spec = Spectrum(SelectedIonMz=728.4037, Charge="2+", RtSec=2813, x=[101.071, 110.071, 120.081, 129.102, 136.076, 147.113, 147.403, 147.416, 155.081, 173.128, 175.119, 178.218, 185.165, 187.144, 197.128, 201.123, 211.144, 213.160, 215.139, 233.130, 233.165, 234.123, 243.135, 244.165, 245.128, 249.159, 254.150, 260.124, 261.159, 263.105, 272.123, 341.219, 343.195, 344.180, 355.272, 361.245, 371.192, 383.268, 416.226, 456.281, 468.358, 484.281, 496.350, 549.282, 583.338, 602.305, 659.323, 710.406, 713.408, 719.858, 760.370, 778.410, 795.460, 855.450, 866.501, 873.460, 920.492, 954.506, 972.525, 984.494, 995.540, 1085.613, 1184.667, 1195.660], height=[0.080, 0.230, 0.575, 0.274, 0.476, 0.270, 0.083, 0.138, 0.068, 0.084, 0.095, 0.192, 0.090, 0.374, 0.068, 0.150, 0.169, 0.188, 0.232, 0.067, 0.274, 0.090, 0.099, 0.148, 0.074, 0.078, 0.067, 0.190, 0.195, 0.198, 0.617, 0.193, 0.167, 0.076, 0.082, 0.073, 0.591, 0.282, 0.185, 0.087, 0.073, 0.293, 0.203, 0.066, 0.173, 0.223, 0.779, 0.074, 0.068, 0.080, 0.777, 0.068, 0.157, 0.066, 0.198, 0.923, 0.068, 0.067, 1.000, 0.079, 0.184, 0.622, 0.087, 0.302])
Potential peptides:
  GDVVIVLTGWRPGS (prob. 0.99)
Bonds covered: 9 of 13
Peptide ends: one end was not made by the enzyme
Peaks accounted for: 155.08 -> internal-PG, 185.17 -> internal-VI-CO, 187.14 -> internal-LT-CO, 197.13 -> internal-LT-H2O, 213.16 -> internal-VI, 215.14 -> internal-LT, 260.12 -> y3, 272.12 -> b3, 343.20 -> a4, 371.19 -> b4, 416.23 -> y4, 456.28 -> a5, 484.28 -> b5, 583.34 -> b6, 602.31 -> y5, 659.32 -> y6, 760.37 -> y7, 855.45 -> y8-H2O, 873.46 -> y8, 954.51 -> y9-H2O, 972.53 -> y9, 1085.61 -> y10, 1184.67 -> y11

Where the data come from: Sample conditions: run type: standard; material: synthetic tryptic peptide pool. The spectra come from Orbitrap Fusion ETD, and fragmentation was by HCD. No biological sample was used; the peptides were synthesised.